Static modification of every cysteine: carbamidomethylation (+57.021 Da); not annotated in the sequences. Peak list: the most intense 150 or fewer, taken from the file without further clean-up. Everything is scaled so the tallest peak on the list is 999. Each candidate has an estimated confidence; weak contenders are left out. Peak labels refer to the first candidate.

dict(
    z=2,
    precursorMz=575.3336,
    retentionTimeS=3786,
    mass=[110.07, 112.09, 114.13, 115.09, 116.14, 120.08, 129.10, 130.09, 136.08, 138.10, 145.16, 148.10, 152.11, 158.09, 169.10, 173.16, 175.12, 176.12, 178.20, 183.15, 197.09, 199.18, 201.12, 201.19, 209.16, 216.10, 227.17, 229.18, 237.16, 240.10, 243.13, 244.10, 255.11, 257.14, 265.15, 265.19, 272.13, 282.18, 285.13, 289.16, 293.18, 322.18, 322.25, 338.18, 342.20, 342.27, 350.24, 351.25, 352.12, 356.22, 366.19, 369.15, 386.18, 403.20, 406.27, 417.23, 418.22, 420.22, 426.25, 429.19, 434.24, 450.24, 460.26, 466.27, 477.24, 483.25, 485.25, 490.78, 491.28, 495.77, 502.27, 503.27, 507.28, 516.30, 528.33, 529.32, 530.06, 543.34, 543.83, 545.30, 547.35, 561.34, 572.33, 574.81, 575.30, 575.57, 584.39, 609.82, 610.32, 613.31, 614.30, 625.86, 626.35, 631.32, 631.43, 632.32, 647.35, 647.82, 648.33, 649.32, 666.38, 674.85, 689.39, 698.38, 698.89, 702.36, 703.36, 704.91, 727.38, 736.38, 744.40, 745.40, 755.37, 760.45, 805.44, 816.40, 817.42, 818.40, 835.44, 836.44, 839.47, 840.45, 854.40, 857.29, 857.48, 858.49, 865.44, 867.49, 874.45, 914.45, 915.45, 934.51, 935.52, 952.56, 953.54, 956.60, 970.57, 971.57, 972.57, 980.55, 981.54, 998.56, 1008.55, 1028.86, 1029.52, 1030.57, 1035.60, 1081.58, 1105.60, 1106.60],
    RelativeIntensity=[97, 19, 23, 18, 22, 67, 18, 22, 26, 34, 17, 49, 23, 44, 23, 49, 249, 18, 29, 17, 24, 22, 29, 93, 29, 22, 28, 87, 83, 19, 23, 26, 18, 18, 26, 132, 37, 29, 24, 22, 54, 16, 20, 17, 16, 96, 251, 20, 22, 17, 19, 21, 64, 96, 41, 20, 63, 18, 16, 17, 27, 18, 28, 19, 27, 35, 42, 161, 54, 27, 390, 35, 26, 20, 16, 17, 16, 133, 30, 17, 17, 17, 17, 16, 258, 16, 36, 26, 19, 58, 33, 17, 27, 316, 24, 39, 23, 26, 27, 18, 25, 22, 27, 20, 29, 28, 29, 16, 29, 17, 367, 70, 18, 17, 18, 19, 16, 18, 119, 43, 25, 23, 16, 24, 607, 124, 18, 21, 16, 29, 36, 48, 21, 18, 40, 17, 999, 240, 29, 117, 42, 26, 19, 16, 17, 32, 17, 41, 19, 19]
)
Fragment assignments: 970.57 is y8 | 857.48 is y7 | 502.27 is y4 | 744.40 is y6 | 631.32 is y5 | 175.12 is y1 | 971.57 is y8 13C | 543.34 is p-CH4SO++ | 265.19 is a2 | 858.49 is y7 13C | 403.20 is y3 | 342.27 is b3-CH4SO | 229.18 is b2-CH4SO | 745.40 is y6 13C | 386.18 is y3-NH3 | 613.31 is y5-H2O | 293.18 is b2 | 158.09 is y1-NH3 | 485.25 is y4-NH3 | 406.27 is b3 | 953.54 is y8-NH3 | 632.32 is y5 13C | 272.13 is y2-NH3 | 584.39 is b5-CH4SO | 543.83 is p-CH4SO++ 13C | 972.57 is y8 13C2 | 727.38 is y6-NH3 | 227.17 is int(IL) | 839.47 is y7-H2O | 243.13 is int(LE) | 840.45 is y7-NH3 | 152.11 is a1 | 199.18 is int(IL-CO) | 289.16 is y2 | 112.09 is imm. R-NH3 | 176.12 is y1 13C | 952.56 is y8-H2O | 356.22 is int(LLE) | 342.20 is int(LEV)
Shortlist:
- (me2+4)-M(ox)ILLEVNNR (prob. 90%)
Theoretical neutral mass: 1148.6525 Da
Intensity explained: 56%
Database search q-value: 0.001
Organism: Mus musculus
Measured neutral mass: 1148.653 Da

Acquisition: The specimen is from Mus musculus. Experimental condition: strain: C57BL/6; material: primary cortical neurons (embryonic, 7 days in vitro); medium: neurobasal medium with B27; extract: N-terminal peptide enrichment (TAILS); fraction: fraction 2. Proteins were proteolysed with trypsin. Fragmentation: HCD; instrument: LTQ Orbitrap.